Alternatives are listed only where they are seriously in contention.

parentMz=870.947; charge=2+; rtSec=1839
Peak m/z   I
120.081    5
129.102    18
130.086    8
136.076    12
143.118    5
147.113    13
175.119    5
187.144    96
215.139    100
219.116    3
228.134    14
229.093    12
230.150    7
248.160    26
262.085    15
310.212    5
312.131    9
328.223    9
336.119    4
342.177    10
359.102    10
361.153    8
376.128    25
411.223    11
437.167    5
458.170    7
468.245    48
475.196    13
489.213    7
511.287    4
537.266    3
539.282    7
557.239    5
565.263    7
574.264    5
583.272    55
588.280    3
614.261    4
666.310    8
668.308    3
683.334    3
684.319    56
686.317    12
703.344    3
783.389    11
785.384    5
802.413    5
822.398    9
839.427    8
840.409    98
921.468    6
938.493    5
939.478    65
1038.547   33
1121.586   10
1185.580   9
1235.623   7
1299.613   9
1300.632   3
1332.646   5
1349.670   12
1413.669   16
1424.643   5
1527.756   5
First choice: TLINNM(+15.99)VVGVTN(+0.98)GYTK
Confidence: confident
Modifications: oxidation on M6 and deamidation on N12
Elemental formula: C75H125N19O26S
Calculated monoisotopic mass: 1739.8764 Da
Intensity explained: 90%
Protein's organism: Roseburia intestinalis
Neutral mass: 1739.879 Da
Order not shown by the fragments: T1-L2
Ion assignments: 129.10 -> y1-H2O | 130.09 -> y1-NH3 | 136.08 -> Y immonium | 147.11 -> y1 | 187.14 -> a2 | 215.14 -> b2 | 228.13 -> internal-IN | 229.09 -> internal-NN | 230.15 -> y2-H2O | 248.16 -> y2 | 262.09 -> internal-NM(+15.99) | 310.21 -> b3-H2O | 328.22 -> b3 | 336.12 -> internal-N(+0.98)GY | 342.18 -> internal-INN | 361.15 -> internal-NM(+15.99)V | 376.13 -> internal-NNM(+15.99) | 411.22 -> y3 | 437.17 -> internal-TN(+0.98)GY | 468.25 -> y4 | 475.20 -> internal-NNM(+15.99)V | 489.21 -> internal-INNM(+15.99) | 539.28 -> b5-NH3 | 565.26 -> y5-H2O | 583.27 -> y5 | 666.31 -> y6-H2O | 684.32 -> y6 | 686.32 -> b6-NH3 | 703.34 -> b6 | 783.39 -> y7 | 785.38 -> b7-NH3 | 802.41 -> b7 | 822.40 -> y8-H2O | 840.41 -> y8 | 921.47 -> y9-H2O | 939.48 -> y9 | 1038.55 -> y10 | 1121.59 -> y11-CH4SO | 1185.58 -> y11 | 1235.62 -> y12-CH4SO | 1299.61 -> y12 | 1349.67 -> y13-CH4SO | 1413.67 -> y13

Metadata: The sample originates from Roseburia intestinalis L1-82. The study asks how the gut Firmicute Roseburia intestinalis degrades dietary β-mannans. Cultures grown on YCFA with glucose or acetylated galactoglucomannan (AcGGM) as sole carbon source were compared by label-free proteomics of gel-fractionated proteins. The sample was digested using trypsin. Note that the data were acquired on Q Exactive with HCD fragmentation.